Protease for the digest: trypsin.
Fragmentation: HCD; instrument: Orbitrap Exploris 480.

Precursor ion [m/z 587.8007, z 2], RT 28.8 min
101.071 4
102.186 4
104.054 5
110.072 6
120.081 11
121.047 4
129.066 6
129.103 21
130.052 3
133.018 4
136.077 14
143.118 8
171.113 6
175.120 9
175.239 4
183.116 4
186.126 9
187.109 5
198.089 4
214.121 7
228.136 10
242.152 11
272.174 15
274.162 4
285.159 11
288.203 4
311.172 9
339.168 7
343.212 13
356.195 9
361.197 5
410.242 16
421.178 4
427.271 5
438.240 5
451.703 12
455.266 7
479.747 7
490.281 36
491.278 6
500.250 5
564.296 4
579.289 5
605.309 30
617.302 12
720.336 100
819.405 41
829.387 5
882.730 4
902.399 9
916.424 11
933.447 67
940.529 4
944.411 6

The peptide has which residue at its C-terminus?
That is arginine (R).

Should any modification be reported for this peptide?
No, none.

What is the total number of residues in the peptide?
Peptide length = 11 residues.

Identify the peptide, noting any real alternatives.
AGLNVDDFAPR (99%)

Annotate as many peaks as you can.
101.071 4 a2
102.186 4 unassigned
104.054 5 unassigned
110.072 6 unassigned
120.081 11 immonium F
121.047 4 unassigned
129.066 6 b2
129.103 21 unassigned
130.052 3 unassigned
133.018 4 unassigned
136.077 14 unassigned
143.118 8 int(GL-CO)
171.113 6 int(GL)
175.120 9 y1
175.239 4 unassigned
183.116 4 unassigned
186.126 9 int(NV-CO)
187.109 5 unassigned
198.089 4 unassigned
214.121 7 int(NV)
228.136 10 int(LN)
242.152 11 b3
272.174 15 y2
274.162 4 unassigned
285.159 11 int(GLN)
288.203 4 unassigned
311.172 9 unassigned
339.168 7 b4-NH3
343.212 13 y3
356.195 9 b4
361.197 5 unassigned
410.242 16 unassigned
421.178 4 unassigned
427.271 5 a5
438.240 5 b5-NH3
451.703 12 unassigned
455.266 7 b5
479.747 7 unassigned
490.281 36 y4
491.278 6 unassigned
500.250 5 unassigned
564.296 4 unassigned
579.289 5 precursor-NH3²⁺
605.309 30 y5
617.302 12 unassigned
720.336 100 y6
819.405 41 y7
829.387 5 unassigned
882.730 4 unassigned
902.399 9 unassigned
916.424 11 y8-NH3
933.447 67 y8
940.529 4 unassigned
944.411 6 unassigned

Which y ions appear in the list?
y1, y2, y3, y4, y5, y6, y7 and y8.